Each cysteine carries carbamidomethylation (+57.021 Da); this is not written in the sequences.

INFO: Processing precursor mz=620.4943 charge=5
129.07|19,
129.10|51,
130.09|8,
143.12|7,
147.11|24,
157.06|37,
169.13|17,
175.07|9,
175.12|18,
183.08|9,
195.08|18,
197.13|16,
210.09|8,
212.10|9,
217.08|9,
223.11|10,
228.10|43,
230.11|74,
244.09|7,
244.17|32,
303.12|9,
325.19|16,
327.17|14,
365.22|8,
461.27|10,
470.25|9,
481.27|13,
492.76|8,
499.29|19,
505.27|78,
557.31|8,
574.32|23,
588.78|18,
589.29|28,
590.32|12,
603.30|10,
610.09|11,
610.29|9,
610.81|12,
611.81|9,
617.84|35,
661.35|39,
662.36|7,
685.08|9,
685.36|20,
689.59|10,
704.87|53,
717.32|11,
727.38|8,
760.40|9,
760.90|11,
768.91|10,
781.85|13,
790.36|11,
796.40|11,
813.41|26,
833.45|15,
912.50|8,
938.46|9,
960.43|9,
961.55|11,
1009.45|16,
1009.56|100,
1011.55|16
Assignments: 147.11 = y1+ | 461.27 = y4+ | 590.32 = y5+ | 833.45 = y7+ | 481.27 = y8++ | 574.32 = y10++ | 617.84 = y11++ | 661.35 = y12++ | 704.87 = y13++ | 470.25 = y13+++ | 768.91 = y14++ | 244.09 = b2+ | 717.32 = b12++ | 781.85 = b13++ | 129.10 = y1-H2O+ | 130.09 = y1-NH3+ | 760.40 = y14-NH3++ | 760.90 = y14-NH3++ 13C
Peptide call: [Carbamyl]-Q[Deamidated]AVEMKNDKSEEEQSSSSVKKDETNVK
How sure: probable
Chemical formula: C124H208N36O54S
Theoretical neutral mass: 3097.4357 Da
Organism: Homo sapiens
Measured neutral mass: 3097.435 Da

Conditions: The sample was taken from Homo sapiens. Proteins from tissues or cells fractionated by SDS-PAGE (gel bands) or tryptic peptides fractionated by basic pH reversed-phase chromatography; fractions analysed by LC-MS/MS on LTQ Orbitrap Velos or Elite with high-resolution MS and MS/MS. Conditions of this sample: clinical group: histologically normal; time: fetal; material: gut; extract: basic reversed-phase peptide fractionation; method: basic reversed-phase fractionation, LTQ Orbitrap Elite; fraction: 05. Protein digestion was performed with trypsin. Precursors were fragmented using HCD.